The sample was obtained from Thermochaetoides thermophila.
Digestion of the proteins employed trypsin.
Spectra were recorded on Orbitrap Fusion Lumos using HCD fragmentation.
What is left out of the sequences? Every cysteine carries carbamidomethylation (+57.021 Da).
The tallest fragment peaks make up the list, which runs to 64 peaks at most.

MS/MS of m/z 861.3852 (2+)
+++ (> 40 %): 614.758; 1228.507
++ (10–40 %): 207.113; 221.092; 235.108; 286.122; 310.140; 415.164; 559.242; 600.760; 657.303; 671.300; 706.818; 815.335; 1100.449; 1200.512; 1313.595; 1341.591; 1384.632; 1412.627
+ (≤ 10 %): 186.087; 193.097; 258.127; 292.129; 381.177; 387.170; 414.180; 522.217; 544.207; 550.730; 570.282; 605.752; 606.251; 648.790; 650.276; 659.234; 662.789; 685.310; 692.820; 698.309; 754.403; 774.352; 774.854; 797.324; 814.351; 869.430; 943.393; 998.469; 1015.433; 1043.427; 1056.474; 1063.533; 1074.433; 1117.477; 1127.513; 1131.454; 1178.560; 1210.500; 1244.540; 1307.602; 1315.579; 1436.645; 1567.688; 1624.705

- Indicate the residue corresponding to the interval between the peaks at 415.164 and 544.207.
  The match is glutamate (E): gap 129.043, residue mass 129.043.

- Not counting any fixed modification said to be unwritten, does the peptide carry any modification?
  The answer is no.

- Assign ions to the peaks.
  310.140 y3 +YGA | 381.177 y4 +A | 1063.533 y10 | 1178.560 y11 +D | 1307.602 y12 +E | 1436.645 y13 +E | 1567.688 y14 +M | 1624.705 y15 +G | 286.122 b3 +PGM | 415.164 b4 +E | 544.207 b5 +E | 659.234 b6 +D | 815.335 b7 +R | 1043.427 b9 +PM | 522.217 b9++ | 1100.449 b10 +G | 550.730 b10++ | 1228.507 b11 +Q | 614.758 b11++ | 1341.591 b12 +I | 671.300 b12++ | 1412.627 b13 +A | 706.818 b13++ | 292.129 y3-H2O | 797.324 b7-H2O | 1210.500 b11-H2O | 605.752 b11-H2O++ | 662.789 b12-NH3++ | 698.309 b13-NH3++ | 258.127 a3 | 387.170 a4 | 1015.433 a9 | 1200.512 a11 | 1313.595 a12 | 1384.632 a13 | 186.087 internal GQ | 193.097 internal YG-CO | 207.113 internal AY-CO | 221.092 internal YG | 235.108 internal AY | 414.180 internal PMGQ | 606.251 b11-H2O++ iso1

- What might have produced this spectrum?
  1. PGMEEDRPMGQIAYGA - 99%